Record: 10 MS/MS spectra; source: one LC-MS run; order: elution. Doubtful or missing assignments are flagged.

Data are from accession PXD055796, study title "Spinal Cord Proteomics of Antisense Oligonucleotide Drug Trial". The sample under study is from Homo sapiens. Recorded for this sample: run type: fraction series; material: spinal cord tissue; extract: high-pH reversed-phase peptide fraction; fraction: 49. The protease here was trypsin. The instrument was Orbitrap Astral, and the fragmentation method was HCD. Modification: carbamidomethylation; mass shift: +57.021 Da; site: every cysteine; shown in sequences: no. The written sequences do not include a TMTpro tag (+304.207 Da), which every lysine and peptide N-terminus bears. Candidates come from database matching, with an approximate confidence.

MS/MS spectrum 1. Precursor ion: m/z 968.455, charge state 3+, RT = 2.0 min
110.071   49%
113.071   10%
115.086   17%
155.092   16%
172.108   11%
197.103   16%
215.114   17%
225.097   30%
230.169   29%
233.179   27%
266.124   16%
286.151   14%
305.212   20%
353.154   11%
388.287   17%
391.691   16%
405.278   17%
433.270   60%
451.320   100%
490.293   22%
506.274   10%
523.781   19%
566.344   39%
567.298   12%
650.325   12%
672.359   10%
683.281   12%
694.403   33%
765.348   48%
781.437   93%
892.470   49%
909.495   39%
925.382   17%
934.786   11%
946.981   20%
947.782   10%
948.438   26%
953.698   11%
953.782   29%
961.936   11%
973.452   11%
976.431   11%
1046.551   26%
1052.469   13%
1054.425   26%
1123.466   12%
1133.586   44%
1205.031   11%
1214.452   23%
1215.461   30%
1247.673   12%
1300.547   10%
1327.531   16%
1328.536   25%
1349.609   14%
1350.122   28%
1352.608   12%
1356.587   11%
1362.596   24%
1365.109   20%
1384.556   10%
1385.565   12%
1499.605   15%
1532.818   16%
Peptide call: QGCDCECLGGGRISHQSQDK isolated at M+3 [fairly confident, 90%]
Bond coverage: 16 of 19
Fragment matches: {"imm. H": 110.071, "int SH-28": 197.103, "int SH": 225.097, "int HQ": 266.124, "intact tag": 305.212, "int SHQ": 353.154, "a1": 405.278, "b1": 433.270, "y1": 451.320, "b2": 490.293, "y6^2": 523.781, "y2": 566.344, "y7^2": 567.298, "b3": 650.325, "y3": 694.403, "b4": 765.348, "y4": 781.437, "y5-17": 892.470, "y5": 909.495, "b5": 925.382, "y6": 1046.551, "b6": 1054.425, "y7": 1133.586, "b7": 1214.452, "b7+i": 1215.461, "b8": 1327.531, "b8+i": 1328.536, "b9": 1384.556, "b9+i": 1385.565}

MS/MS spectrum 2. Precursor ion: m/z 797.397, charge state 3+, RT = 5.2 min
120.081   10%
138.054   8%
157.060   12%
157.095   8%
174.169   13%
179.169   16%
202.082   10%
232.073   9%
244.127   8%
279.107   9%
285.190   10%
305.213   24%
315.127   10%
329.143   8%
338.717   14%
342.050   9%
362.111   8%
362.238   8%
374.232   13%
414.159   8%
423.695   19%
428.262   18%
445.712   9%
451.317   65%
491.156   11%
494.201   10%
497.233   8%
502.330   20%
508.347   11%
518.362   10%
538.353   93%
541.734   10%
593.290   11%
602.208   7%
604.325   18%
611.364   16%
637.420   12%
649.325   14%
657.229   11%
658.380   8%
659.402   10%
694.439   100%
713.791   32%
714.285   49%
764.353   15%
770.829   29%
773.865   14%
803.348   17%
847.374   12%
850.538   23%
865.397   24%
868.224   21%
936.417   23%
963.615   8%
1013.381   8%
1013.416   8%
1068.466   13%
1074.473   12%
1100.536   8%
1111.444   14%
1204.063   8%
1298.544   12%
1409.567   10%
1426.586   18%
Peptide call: GDN[Deamidated]GDTACSNEIGVGVSK isolated at M+1 [leaning, 80%]
Fragment matches: {"intact tag": 305.213, "y4-18^2": 338.717, "int CSN": 362.111, "b1": 362.238, "y1": 451.317, "int CSNE": 491.156, "y2": 538.353, "y3": 637.420, "y4": 694.439, "b5": 764.353, "b6-18": 847.374, "y6": 850.538, "b6": 865.397, "b7": 936.417, "y7": 963.615, "b11-17": 1409.567, "b11": 1426.586}

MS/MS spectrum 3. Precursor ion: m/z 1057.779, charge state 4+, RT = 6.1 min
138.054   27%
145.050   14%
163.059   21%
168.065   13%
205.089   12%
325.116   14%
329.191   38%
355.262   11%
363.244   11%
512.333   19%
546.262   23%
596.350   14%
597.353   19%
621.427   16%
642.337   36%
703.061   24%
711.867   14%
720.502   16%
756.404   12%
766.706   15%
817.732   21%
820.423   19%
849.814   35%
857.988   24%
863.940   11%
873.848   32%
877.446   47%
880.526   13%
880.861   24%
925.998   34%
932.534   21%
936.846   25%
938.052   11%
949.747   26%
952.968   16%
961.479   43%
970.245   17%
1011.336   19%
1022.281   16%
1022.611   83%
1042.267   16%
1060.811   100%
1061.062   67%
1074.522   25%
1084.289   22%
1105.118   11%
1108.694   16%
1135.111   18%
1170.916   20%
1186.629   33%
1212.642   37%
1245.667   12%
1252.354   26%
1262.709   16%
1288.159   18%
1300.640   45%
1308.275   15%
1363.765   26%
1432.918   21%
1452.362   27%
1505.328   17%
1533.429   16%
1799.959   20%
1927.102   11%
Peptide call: DKDSPETEENPAPEPRSATEPGPPGYSVSPAVPGR isolated at M+2 [tentative, 50%] / DKDSPETEEN[Deamidated]PAPEPRSATEPGPPGYSVSPAVPGR isolated at M+1 [doubtful, 5%]
Fragment matches for the first candidate: {"y3": 329.191, "y6": 596.350, "y6+i": 597.353, "y13^2": 642.337, "b9^2": 820.423, "b10^2": 877.446, "b12-17^2": 952.968, "b12^2": 961.479, "b14^2": 1074.522, "y12": 1186.629, "b6-18": 1262.709}

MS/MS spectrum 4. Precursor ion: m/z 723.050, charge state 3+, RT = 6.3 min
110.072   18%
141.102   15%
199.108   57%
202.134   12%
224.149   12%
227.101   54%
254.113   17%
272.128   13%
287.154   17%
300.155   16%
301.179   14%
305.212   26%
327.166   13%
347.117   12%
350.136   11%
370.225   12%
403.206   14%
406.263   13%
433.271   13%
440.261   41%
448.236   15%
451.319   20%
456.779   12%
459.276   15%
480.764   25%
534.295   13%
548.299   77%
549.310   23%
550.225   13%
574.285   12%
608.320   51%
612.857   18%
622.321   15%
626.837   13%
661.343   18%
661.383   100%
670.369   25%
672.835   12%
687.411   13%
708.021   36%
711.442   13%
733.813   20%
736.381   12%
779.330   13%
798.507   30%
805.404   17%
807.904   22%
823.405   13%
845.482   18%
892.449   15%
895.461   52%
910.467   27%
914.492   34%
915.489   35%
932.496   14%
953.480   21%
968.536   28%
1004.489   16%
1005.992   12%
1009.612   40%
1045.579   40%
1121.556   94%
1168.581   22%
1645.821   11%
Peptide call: QDLPSSLPEPETQAPPR isolated at M+1 [confident, 99%]
Bond coverage: 8 of 16
Fragment matches: {"intact tag": 305.212, "b1": 433.271, "y4": 440.261, "y8^2": 448.236, "b2": 548.299, "y12^2": 661.343, "b3": 661.383, "y8": 895.461, "b6-18": 914.492, "b6-18+i": 915.489, "b6": 932.496, "b7": 1045.579, "y10": 1121.556}

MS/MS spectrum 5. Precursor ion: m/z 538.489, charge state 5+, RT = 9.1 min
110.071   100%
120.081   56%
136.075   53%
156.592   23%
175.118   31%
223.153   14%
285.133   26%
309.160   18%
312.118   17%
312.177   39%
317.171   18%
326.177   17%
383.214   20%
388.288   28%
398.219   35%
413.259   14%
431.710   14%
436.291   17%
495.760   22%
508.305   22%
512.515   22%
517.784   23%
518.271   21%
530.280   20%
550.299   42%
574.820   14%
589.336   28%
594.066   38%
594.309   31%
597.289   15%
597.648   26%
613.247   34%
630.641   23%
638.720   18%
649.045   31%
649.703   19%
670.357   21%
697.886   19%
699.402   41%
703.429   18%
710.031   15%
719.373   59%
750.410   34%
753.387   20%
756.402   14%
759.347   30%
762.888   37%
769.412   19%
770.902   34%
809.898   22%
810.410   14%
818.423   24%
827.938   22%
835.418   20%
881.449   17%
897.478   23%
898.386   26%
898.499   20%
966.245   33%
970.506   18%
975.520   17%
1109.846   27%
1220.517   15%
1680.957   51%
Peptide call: MNTVFHIWKYDNFAHR isolated at M+1 [confident, 99%]
Bond coverage: 10 of 15
Fragment matches: {"imm. H": 110.071, "imm. F": 120.081, "imm. Y": 136.075, "y2^2": 156.592, "y1": 175.118, "y2": 312.177, "y3": 383.214, "int FHI": 398.219, "y4": 530.280, "b2": 550.299, "b9^3": 589.336, "y11^3": 597.648, "b4": 750.410, "y6": 759.347, "y9^2": 770.902, "b5": 897.478}

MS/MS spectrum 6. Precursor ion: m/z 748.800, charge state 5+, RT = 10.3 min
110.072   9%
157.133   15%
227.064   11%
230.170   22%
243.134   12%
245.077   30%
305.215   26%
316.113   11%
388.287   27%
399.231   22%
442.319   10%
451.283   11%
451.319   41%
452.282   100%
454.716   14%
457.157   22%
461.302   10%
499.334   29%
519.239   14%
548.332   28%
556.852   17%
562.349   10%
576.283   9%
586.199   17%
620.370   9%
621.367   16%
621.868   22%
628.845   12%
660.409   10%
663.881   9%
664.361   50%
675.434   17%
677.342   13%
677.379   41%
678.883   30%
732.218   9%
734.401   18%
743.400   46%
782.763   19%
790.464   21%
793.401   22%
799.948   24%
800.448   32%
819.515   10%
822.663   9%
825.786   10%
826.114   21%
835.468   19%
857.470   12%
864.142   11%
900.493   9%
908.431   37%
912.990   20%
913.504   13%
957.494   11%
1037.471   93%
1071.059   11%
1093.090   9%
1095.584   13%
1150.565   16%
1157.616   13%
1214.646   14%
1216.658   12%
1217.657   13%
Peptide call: FPDEDEILEKDEALEDEDNKK isolated at M+2 [confident, 99%]
Bond coverage: 18 of 20
Fragment matches: {"int DE-18": 227.064, "int EI": 243.134, "int DE": 245.077, "intact tag": 305.215, "int DEA": 316.113, "y2^2": 442.319, "y1": 451.319, "b1": 452.282, "int PDED": 457.157, "y3^2": 499.334, "y4-17^2": 548.332, "y4^2": 556.852, "int EK": 562.349, "int PDEDE": 586.199, "y5^2": 621.367, "y5^2+i": 621.868, "b3": 664.361, "int LEK": 675.434, "int EKD": 677.379, "y6^2": 678.883, "y7-18^2": 734.401, "y7^2": 743.400, "y12^3": 782.763, "int LEKD": 790.464, "b4": 793.401, "y8^2": 799.948, "y8^2+i": 800.448, "y13^3": 825.786, "y13^3+i": 826.114, "y9^2": 835.468, "b5": 908.431, "b10^2": 912.990, "y11^2": 957.494, "b6": 1037.471, "b7": 1150.565}

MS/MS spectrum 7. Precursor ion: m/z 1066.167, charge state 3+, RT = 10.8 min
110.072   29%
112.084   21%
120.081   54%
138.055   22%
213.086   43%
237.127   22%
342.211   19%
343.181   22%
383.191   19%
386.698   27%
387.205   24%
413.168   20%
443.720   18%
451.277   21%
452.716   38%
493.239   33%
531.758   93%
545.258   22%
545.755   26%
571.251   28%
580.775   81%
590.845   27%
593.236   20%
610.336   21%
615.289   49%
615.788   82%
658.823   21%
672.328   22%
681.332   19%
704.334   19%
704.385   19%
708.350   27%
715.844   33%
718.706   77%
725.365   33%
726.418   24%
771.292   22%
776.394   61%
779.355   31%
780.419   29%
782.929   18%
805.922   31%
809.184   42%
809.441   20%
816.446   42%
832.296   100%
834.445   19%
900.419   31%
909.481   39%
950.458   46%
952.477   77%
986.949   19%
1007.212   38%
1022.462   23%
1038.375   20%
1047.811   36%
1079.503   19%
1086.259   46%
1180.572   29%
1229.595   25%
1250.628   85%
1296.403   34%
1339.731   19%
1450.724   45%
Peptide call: EHNSMWASLSSPDAEAVEPDFSSIER isolated at M+1 [tentative, 60%]
Fragment matches: {"imm. H": 110.072, "imm. F": 120.081, "b3^2": 343.181, "b4^2": 386.698, "int PDAE": 413.168, "b6^2": 545.258, "b6^2+i": 545.755, "b7^2": 580.775, "b8-18^2": 615.289, "b8-17^2": 615.788, "b9-17^2": 672.328, "b10-17^2": 715.844, "b14-18^2": 900.419, "y8": 950.458, "y9": 1079.503}

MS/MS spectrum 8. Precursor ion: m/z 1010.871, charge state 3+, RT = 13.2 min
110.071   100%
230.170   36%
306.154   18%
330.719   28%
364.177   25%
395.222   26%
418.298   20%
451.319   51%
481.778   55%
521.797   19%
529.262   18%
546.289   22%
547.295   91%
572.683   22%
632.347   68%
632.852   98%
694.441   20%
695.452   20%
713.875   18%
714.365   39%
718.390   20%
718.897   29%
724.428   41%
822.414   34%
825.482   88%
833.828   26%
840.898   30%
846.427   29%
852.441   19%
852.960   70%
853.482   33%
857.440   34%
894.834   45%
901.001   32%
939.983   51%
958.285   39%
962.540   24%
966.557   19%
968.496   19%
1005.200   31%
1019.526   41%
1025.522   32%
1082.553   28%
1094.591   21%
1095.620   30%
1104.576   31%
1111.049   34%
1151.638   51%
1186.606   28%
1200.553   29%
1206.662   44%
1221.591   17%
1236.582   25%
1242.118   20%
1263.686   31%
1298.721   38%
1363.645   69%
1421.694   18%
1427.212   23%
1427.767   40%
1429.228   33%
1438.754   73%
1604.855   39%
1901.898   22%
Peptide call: LLYMHMLGYPAHFGQLECLK isolated at M+1 [confident, 99%]
Bond coverage: 16 of 19
Fragment matches: {"imm. H": 110.071, "int PAH": 306.154, "b1": 418.298, "y1": 451.319, "b5^2": 481.778, "b6^2": 547.295, "b8^2": 632.347, "b8^2+i": 632.852, "b3": 694.441, "b9^2": 713.875, "y9^2": 718.390, "y9^2+i": 718.897, "y3": 724.428, "b4": 825.482, "y4": 853.482, "b12-18^2": 857.440, "b13^2": 939.983, "b5": 962.540, "y5": 966.557, "b14^2": 968.496, "y15-18^2": 1025.522, "y7": 1151.638, "b7": 1206.662, "b8": 1263.686, "y8": 1298.721}

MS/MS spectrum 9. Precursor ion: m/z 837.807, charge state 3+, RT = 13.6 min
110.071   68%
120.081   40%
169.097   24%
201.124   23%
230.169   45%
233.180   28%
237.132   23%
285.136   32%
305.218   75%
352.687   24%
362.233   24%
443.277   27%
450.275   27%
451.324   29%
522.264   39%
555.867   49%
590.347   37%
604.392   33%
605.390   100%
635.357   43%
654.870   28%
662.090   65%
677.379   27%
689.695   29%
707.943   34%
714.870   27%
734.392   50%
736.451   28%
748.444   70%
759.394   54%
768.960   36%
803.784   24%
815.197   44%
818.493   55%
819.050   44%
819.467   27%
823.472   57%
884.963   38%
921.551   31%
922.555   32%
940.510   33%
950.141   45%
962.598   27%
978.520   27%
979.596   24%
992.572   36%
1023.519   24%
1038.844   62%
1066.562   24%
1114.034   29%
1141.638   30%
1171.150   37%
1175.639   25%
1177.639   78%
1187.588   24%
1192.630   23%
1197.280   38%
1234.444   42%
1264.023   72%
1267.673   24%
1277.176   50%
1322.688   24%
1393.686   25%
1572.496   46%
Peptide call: GCILAEMLSNRPIFPGK [confident, 99%]
Bond coverage: 10 of 16; Peptide ends: one end was not made by the enzyme
Fragment matches: {"imm. F": 120.081, "b1": 362.233, "y1": 451.324, "b2": 522.264, "y3": 605.390, "b3": 635.357, "b4": 748.444, "b5": 819.467, "y6": 962.598, "y16-18^2": 1066.562, "b8": 1192.630, "b10": 1393.686}

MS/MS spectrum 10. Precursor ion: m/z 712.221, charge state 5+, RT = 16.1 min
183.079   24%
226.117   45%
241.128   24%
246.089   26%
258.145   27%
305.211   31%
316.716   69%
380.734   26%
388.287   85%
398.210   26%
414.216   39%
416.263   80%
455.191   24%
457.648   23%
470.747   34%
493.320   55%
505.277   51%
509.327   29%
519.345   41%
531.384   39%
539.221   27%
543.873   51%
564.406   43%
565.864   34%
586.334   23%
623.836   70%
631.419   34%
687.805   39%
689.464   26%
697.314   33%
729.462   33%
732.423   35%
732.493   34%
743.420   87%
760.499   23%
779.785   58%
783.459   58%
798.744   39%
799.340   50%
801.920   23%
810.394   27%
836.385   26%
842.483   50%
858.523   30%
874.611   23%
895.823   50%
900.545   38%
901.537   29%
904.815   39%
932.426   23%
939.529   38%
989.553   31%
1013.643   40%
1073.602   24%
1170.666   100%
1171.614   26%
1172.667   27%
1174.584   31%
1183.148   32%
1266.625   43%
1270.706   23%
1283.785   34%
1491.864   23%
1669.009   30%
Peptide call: TILQASLPQNDIEILKPVNMLLSIQR isolated at M+1 [fairly confident, 90%]
Bond coverage: 8 of 25
Fragment matches: {"intact tag": 305.211, "y3": 416.263, "b2": 519.345, "y6": 729.462, "a4": 732.493, "b4": 760.499, "y19^3": 842.483, "y12^2": 858.523, "b6-18": 900.545, "b6-17": 901.537, "b7-18": 1013.643, "y9": 1073.602, "y10": 1170.666}